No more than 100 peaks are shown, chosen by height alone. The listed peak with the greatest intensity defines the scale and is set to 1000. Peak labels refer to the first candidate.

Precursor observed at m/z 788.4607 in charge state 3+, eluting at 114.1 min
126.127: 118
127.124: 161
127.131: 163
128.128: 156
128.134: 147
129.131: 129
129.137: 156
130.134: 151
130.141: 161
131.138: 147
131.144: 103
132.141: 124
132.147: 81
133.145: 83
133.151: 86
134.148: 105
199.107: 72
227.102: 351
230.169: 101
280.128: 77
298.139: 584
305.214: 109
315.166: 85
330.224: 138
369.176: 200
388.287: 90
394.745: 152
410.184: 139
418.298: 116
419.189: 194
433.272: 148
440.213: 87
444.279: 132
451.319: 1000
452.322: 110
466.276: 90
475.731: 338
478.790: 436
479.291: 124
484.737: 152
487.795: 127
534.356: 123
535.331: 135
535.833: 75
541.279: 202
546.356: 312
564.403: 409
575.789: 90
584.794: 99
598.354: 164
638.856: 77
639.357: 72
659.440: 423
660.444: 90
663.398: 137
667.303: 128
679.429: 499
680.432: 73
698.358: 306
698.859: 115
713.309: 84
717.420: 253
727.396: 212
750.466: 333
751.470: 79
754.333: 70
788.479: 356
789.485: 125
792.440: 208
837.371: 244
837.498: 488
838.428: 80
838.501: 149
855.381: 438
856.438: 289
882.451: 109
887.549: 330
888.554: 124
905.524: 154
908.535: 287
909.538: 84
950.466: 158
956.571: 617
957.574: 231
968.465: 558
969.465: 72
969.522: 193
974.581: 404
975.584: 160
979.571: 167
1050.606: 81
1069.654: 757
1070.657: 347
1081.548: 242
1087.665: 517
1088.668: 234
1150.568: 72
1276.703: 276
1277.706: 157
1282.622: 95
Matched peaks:
y1	451.32
b7-18	1069.65
b6-18	956.57
int(PEA)	298.14
b7	1087.67
y3	679.43
y5	837.50
b3	659.44
y2	564.40
b6	974.58
int(PE)	227.10
b7-18 13C	1070.66
y4	750.47
b5	887.55
b2	546.36
y6	908.54
y10	1276.70
b7 13C	1088.67
b6-18 13C	957.57
int(PEAA)	369.18
y7	979.57
tag reporter	127.13
tag reporter	130.14
tag reporter	127.12
b6 13C	975.58
y10 13C	1277.71
tag reporter	129.14
tag reporter	128.13
tag reporter	130.13
y5 13C	838.50
b1	433.27
tag reporter	128.13
tag reporter	131.14
tag reporter	129.13
b5 13C	888.55
tag reporter	132.14
tag reporter	126.13
y1 13C	452.32
intact tag	305.21
tag reporter	134.15
tag reporter	131.14
b3 13C	660.44
int(PEAAA)	440.21
tag reporter	133.15
y6 13C	909.54
tag reporter	133.15
y8	1050.61
tag reporter	132.15
y4 13C	751.47
int(PEA-18)	280.13
y10^2	638.86
y3 13C	680.43
y10^2 13C	639.36
int(PE-28)	199.11
What it could be:
- (tmtpro)-QIIEVSLPEAAASADLK(tmtpro) - high
Mods: a TMTpro tag on the N-terminus and a TMTpro tag on K17 | Error: -0.1 ppm | Intensity explained: 61% | Bonds covered: 14 of 16 | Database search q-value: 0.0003 | Source protein: TRPM8 channel-associated factor 1 (TCAF1, Q9Y4C2) | Protein's organism: Homo sapiens | Measured neutral mass: 2362.360 Da | Order not fixed by the main ion series: E4-V5, P8-E9
Further peaks fit a co-eluting peptide: (tmtpro)-C(cam)SDSTLLSNLLEEM(ox)K(tmtpro) (3+, m/z 788.75): y2 598.35, b3 667.30, y3 727.40, b4 754.33, b5 855.38, y4 856.44, b6 968.47, y5 969.52, b7 1081.55, b9 1282.62

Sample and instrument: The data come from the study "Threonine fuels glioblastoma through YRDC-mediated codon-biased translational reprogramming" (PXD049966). The sample material stems from Homo sapiens. Conditions of this sample: strain: GSC456; material: glioblastoma stem cells; health: glioblastoma; fraction: 04. Proteolysis: trypsin. Fragmentation was carried out by HCD, with Orbitrap Fusion Lumos as the instrument.